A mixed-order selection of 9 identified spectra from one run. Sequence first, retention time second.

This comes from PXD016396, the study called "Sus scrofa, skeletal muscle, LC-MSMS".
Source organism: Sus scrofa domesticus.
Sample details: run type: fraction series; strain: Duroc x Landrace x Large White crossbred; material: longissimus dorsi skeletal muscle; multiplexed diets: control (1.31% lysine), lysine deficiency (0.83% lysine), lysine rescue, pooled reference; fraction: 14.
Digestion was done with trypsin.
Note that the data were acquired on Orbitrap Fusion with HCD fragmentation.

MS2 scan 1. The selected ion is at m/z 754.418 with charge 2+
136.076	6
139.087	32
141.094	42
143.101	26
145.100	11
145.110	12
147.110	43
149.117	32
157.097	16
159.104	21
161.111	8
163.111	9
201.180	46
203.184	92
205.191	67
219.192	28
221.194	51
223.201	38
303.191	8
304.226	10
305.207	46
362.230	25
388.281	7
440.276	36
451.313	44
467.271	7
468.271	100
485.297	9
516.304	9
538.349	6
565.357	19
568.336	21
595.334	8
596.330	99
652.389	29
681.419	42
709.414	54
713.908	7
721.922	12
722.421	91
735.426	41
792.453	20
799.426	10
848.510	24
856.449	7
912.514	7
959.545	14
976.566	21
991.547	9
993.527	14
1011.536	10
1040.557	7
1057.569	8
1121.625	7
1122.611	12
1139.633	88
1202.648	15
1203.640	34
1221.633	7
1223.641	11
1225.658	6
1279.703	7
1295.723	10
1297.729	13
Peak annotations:
- y1, 451.31
- y2, 565.36
- y3, 652.39
- y4, 799.43
- y5, 912.51
- y6, 1040.56
- b1, 468.27
- b2, 596.33
- b3, 709.41
- b4, 856.45
- y4-CH4SO, 735.43
- y5-CH4SO, 848.51
- y6-CH4SO, 976.57
- b4-CH4SO, 792.45
- b6-CH4SO, 993.53
- a1, 440.28
- a2, 568.34
- a3, 681.42
- prec-CH4SO(2+), 722.42
- imm Y, 136.08
Putative peptide: (+304.21)-YQIM(+15.99)SNK(+304.21)
Certainty: high
RT (min): 29.2

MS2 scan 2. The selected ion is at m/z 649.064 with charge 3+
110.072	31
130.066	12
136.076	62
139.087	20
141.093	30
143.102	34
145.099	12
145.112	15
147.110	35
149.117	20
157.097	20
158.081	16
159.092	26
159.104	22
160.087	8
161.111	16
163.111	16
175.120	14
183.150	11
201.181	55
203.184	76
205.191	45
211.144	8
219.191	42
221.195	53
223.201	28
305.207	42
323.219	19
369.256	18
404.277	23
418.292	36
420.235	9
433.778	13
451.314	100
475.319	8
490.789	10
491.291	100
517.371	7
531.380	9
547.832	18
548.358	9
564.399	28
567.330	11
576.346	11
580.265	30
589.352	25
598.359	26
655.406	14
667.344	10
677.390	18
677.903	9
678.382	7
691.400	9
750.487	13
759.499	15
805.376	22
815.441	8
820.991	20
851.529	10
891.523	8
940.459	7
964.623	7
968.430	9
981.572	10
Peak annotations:
- y1, 451.31
- y2, 564.40
- y3, 750.49
- y4, 851.53
- y5, 964.62
- b1(2+), 369.26
- b2(2+), 433.78
- b3, 981.57
- b3(2+), 491.29
- b4(2+), 547.83
- b5(2+), 598.36
- b6(2+), 691.40
- b5-H2O(2+), 589.35
- imm W, 159.09
Putative peptide: (+304.21)-K(+304.21)EDLTWLK(+304.21)
Certainty: high
RT (min): 48.5

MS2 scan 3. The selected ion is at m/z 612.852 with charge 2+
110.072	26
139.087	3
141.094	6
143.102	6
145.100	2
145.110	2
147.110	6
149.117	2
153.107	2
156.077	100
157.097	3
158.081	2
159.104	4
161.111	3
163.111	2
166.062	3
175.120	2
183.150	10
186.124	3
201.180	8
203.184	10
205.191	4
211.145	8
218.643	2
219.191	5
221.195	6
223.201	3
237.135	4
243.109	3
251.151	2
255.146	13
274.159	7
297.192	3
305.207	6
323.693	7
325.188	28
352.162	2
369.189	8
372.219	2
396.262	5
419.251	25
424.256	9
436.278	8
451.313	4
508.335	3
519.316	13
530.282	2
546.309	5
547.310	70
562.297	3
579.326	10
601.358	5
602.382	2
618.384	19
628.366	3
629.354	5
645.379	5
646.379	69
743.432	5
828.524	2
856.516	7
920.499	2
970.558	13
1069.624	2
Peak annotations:
- y1, 156.08
- y2, 255.15
- y3, 369.19
- y5, 579.33
- b1, 419.25
- b2, 547.31
- b3, 646.38
- b4, 743.43
- b5, 856.52
- b6, 970.56
- b7, 1069.62
- y2-H2O, 237.14
- y3-NH3, 352.16
- y5-NH3, 562.30
- b2-NH3, 530.28
- b3-H2O, 628.37
- b3-NH3, 629.35
- a2, 519.32
- a3, 618.38
- a5, 828.52
- internal PI-CO, 183.15
- internal PI, 211.15
- internal QVP, 325.19
- internal VPIN, 424.26
- imm H, 110.07
Putative peptide: (+304.21)-NQVPINVH
Certainty: high
RT (min): 29.8

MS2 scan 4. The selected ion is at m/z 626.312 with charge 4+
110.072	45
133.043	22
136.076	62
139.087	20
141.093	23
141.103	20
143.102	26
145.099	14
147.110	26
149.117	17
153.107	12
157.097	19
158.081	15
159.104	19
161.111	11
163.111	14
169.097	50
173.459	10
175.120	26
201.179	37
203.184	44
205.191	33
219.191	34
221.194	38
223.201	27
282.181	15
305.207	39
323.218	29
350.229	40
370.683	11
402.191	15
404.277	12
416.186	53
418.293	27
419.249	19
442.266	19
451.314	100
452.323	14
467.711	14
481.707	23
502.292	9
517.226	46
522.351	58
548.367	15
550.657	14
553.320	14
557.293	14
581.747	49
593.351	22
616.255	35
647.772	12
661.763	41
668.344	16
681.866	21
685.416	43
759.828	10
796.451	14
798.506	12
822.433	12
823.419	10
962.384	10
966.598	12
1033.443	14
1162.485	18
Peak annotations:
- y1, 451.31
- y2, 522.35
- y3, 685.42
- y4, 798.51
- y6, 966.60
- b1, 442.27
- b2, 557.29
- b4(2+), 416.19
- b5(2+), 481.71
- b6, 1033.44
- b6(2+), 517.23
- b7, 1162.49
- b7(2+), 581.75
- b8(2+), 661.76
- b10-H2O(2+), 759.83
- internal PAI, 282.18
- imm H, 110.07
- imm C(cam), 133.04
- imm Y, 136.08
Putative peptide: (+304.21)-HN(+0.98)NC(+57.02)MAEC(+57.02)LTPAIYAK(+304.21)
Certainty: fairly high
Not ruled out: (+304.21)-HNN(+0.98)C(+57.02)MAEC(+57.02)LTPAIYAK(+304.21) (very low)
The fragments leave the site open.
RT (min): 47.5

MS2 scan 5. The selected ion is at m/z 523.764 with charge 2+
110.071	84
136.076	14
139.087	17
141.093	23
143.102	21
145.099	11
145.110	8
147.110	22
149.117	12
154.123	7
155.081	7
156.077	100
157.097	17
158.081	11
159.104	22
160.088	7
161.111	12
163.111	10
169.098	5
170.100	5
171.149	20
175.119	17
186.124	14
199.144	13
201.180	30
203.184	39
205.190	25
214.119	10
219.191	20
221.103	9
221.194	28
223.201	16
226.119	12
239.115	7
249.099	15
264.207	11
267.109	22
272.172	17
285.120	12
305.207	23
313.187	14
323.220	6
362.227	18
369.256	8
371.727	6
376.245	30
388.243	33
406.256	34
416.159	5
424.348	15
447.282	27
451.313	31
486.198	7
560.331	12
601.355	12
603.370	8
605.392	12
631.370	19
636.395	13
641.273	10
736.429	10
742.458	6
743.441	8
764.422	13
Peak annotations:
- y1, 156.08
- y2, 285.12
- y3, 416.16
- y6, 641.27
- b1, 406.26
- b3, 560.33
- b4, 631.37
- y2-H2O, 267.11
- internal PGA, 226.12
- internal PGAME, 486.20
- imm H, 110.07
Putative peptide: (+304.21)-TPGAMEH
Certainty: fairly high
RT (min): 17.6

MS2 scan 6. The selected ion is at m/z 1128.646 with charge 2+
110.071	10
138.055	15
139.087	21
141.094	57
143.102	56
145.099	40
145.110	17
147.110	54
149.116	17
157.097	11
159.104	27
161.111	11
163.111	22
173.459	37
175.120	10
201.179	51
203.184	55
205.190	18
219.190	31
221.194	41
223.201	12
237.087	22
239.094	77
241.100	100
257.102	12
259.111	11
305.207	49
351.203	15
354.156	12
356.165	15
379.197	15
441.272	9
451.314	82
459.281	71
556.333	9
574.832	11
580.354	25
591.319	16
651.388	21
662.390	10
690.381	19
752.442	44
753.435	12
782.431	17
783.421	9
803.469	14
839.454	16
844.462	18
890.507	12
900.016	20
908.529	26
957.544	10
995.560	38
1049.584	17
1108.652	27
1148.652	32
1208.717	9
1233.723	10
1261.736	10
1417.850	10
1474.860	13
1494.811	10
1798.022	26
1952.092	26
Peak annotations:
- y1, 451.31
- y2, 580.35
- y3, 651.39
- y4, 752.44
- y6, 908.53
- y7, 995.56
- y8, 1108.65
- y11, 1417.85
- y12, 1474.86
- y15, 1798.02
- b2, 459.28
- b3, 556.33
- b5, 782.43
- b6, 839.45
- b8, 1049.58
- b9, 1148.65
- b10, 1261.74
- y15-H2O(2+), 890.51
- b2-H2O, 441.27
Putative peptide: (+304.21)-PGPPEGPIVISGVTAEK(+304.21)
Certainty: high
RT (min): 53.2

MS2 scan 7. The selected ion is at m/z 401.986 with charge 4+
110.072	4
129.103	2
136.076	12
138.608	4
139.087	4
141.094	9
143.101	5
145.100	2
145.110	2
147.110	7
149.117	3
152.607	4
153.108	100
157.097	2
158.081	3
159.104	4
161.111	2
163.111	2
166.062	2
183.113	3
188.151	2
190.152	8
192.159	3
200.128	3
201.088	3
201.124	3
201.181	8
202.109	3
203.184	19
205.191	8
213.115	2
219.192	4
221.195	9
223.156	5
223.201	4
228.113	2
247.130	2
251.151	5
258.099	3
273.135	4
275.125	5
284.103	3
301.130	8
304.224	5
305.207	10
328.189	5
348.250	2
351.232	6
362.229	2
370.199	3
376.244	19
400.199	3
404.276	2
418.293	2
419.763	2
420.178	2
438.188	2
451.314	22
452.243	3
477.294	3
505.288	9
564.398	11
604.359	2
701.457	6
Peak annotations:
- y1, 451.31
- y2, 564.40
- y3, 701.46
- y3(2+), 351.23
- y4(2+), 419.76
- y5(4+), 251.15
- b1, 376.24
- b2, 505.29
- b3, 604.36
- a1, 348.25
- a2, 477.29
- internal VYH, 400.20
- internal YHH, 438.19
- imm H, 110.07
- imm Y, 136.08
Putative peptide: (+304.21)-AEVYHHLK(+304.21)
Certainty: high
RT (min): 26.2

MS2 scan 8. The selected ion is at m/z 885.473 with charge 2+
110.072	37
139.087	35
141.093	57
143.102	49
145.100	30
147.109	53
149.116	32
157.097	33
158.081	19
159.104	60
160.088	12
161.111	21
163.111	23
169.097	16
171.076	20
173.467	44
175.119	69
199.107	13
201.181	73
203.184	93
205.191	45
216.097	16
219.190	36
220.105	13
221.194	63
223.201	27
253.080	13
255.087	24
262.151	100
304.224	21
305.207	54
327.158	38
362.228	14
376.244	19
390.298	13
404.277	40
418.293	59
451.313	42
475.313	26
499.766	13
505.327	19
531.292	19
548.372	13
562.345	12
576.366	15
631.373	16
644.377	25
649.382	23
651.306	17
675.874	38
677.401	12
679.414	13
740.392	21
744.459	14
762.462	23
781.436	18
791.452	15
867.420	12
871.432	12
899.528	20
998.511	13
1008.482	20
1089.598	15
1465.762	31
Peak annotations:
- y1, 451.31
- y3, 740.39
- y4, 871.43
- y5, 1008.48
- b1, 418.29
- b2, 475.31
- b3, 562.35
- b4, 649.38
- b5, 762.46
- b6, 899.53
- b4-H2O, 631.37
- b5-H2O, 744.46
- b9-H2O(2+), 651.31
- a1, 390.30
- imm H, 110.07
Putative peptide: (+304.21)-LGSSIHMEC(+57.02)K(+304.21)
Certainty: high
RT (min): 35.1

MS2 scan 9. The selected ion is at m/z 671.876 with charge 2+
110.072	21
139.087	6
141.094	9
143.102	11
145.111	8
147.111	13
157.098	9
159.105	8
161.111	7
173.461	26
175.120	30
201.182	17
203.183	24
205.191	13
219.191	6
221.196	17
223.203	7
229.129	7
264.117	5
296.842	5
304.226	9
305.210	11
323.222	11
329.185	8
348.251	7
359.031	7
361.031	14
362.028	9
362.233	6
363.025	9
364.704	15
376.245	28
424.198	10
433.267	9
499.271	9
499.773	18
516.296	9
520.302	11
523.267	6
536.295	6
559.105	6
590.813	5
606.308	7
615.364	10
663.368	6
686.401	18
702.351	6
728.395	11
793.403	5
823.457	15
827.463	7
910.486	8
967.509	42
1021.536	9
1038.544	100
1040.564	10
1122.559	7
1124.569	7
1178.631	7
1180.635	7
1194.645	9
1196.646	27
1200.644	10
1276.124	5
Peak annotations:
- y1, 175.12
- y5, 516.30
- y6, 615.36
- y7, 686.40
- y8, 823.46
- y9, 910.49
- y10, 967.51
- b1, 376.25
- b2, 433.27
- b3, 520.30
- b5, 728.40
- b5(2+), 364.70
- b6, 827.46
- b8(2+), 499.77
- y2-NH3, 229.13
- y5-NH3, 499.27
- a1, 348.25
- prec-NH3(2+), 663.37
- imm H, 110.07
Putative peptide: (+304.21)-AGSHAVNGVAR
Certainty: high
RT (min): 12.0